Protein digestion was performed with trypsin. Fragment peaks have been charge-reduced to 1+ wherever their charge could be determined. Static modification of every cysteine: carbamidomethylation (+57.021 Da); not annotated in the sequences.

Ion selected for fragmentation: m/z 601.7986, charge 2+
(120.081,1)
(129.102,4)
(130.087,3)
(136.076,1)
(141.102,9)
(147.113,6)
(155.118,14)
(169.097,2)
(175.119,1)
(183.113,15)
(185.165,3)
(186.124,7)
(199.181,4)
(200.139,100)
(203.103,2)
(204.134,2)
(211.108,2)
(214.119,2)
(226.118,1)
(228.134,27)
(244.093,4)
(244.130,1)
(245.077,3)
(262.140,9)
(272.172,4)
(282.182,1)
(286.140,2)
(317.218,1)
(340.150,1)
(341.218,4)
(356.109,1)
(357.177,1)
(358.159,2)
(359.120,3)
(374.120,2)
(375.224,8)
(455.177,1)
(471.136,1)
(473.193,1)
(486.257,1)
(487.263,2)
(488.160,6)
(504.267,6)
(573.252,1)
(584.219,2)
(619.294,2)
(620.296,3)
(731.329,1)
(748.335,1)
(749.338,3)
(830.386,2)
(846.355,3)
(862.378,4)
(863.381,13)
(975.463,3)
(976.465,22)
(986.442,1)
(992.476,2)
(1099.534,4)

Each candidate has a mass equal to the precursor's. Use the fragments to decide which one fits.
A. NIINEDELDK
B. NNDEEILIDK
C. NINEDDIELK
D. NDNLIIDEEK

Candidate A: NIINEDELDK.

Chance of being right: 99%
Annotation:
a2 200.139
b2 228.134
y2 262.140
y3 375.224
y4 504.267
int(NEDE) 488.160
y1 147.113
int(NE) 244.093
y1-H2O 129.102
b3 341.218
y7 862.378
y8 975.463
int(NED) 359.120
int(ED) 245.077
y1-NH3 130.087
int(DEL) 358.159
y5 619.294
int(EDE) 374.120
b2-NH3 211.108
y6 748.335
y4-H2O 486.257
int(DEL-H2O) 340.150
int(INE) 357.177
int(EDE-H2O) 356.109
y2-H2O 244.130